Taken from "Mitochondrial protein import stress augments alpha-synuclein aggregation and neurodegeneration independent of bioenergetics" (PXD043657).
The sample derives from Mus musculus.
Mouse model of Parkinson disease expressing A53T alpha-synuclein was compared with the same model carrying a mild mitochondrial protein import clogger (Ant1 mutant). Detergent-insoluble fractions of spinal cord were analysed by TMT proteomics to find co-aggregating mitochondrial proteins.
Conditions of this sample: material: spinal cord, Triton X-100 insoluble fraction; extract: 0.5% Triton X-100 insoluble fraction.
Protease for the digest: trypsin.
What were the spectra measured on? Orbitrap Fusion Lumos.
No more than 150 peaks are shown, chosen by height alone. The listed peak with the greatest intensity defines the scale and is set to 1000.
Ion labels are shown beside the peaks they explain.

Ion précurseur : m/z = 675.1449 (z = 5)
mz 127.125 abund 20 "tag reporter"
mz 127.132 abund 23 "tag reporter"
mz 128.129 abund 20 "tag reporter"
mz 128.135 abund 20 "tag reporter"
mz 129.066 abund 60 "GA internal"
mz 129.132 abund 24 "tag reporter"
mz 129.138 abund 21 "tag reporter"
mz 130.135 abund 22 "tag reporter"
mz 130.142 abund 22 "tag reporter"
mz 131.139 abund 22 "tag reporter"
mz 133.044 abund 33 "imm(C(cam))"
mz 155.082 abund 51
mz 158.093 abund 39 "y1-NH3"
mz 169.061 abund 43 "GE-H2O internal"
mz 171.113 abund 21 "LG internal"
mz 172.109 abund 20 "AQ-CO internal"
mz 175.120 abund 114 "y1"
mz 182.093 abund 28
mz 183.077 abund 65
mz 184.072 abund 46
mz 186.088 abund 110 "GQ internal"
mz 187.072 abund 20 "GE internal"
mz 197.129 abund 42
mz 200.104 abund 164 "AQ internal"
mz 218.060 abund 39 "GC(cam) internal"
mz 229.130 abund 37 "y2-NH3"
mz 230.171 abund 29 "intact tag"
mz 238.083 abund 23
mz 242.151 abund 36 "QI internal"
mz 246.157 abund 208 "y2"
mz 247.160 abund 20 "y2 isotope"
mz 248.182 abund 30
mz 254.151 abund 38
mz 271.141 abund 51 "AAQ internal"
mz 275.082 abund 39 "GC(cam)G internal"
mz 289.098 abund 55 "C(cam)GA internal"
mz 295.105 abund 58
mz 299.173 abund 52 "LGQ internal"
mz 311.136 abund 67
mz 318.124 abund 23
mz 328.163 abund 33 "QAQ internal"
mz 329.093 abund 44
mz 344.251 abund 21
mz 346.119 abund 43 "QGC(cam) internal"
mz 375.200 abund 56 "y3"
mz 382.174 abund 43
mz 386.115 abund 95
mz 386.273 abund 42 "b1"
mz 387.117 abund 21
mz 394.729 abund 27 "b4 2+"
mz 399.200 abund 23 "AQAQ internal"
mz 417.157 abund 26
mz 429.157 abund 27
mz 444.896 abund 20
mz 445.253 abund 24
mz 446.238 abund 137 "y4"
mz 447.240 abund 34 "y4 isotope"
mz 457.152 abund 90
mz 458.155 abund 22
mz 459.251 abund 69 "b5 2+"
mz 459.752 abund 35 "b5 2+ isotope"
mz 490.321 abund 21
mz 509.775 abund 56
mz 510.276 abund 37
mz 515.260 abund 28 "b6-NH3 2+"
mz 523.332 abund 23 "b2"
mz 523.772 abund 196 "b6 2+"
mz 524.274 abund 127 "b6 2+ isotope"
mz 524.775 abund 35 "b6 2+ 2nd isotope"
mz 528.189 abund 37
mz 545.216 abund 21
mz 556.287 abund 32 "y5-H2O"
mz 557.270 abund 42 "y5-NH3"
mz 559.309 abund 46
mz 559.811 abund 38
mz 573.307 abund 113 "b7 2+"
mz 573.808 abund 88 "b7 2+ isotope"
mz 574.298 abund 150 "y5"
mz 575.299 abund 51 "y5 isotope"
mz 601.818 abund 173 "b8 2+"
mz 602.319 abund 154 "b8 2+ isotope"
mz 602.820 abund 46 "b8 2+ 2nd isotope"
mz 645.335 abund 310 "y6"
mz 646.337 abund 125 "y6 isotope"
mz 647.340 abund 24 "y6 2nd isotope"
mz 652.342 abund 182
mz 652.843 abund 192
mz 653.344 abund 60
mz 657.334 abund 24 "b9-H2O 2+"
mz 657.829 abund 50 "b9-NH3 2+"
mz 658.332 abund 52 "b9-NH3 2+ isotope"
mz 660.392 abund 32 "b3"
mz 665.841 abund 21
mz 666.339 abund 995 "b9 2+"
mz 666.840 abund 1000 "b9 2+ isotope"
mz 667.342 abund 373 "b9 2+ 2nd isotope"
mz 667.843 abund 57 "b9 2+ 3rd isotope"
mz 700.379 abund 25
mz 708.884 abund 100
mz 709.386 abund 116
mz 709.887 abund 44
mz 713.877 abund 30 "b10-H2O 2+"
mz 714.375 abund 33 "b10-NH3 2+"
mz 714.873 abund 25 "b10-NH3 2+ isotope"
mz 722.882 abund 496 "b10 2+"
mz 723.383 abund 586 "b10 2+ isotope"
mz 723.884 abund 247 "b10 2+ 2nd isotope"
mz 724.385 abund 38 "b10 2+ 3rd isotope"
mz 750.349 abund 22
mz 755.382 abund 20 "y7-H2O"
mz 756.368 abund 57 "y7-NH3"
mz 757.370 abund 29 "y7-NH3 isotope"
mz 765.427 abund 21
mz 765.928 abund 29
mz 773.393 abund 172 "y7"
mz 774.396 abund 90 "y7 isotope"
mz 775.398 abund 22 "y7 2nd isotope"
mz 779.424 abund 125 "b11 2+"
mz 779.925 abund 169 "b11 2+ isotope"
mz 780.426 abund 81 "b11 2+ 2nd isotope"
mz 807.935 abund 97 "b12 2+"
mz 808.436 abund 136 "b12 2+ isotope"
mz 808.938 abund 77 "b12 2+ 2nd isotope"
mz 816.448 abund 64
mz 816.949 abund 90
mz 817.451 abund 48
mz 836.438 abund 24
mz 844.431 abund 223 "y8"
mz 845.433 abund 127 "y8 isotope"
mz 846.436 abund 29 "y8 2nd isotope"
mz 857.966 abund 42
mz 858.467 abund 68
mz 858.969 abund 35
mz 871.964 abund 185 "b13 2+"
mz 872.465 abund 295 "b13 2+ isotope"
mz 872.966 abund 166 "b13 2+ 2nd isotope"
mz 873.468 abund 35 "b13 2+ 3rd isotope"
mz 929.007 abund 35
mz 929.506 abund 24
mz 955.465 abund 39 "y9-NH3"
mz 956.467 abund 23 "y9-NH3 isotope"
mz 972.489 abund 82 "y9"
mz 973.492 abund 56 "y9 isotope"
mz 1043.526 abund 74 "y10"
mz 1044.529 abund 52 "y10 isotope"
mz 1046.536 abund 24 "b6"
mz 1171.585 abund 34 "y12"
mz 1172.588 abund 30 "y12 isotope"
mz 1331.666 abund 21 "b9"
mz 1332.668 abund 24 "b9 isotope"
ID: (tmt)-RHHQEEVGELLGQIQGC(cam)GAAQAQAQAEAR 0.99
Mods: a TMT 6/10/11-plex tag on the N-terminus and carbamidomethylation on C17 | Formula: C136[13C]4H228N47[15N]O47S | Mass error: +3.8 ppm | Bonds covered: 24 of 28 | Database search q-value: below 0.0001 | Protein: Neurofilament heavy polypeptide (Nefh, P19246) | Residues: 230-258 | Taxon: Mus musculus | Measured neutral mass: 3370.688 Da | Stretches of unproven order: I14-C17, G18-A19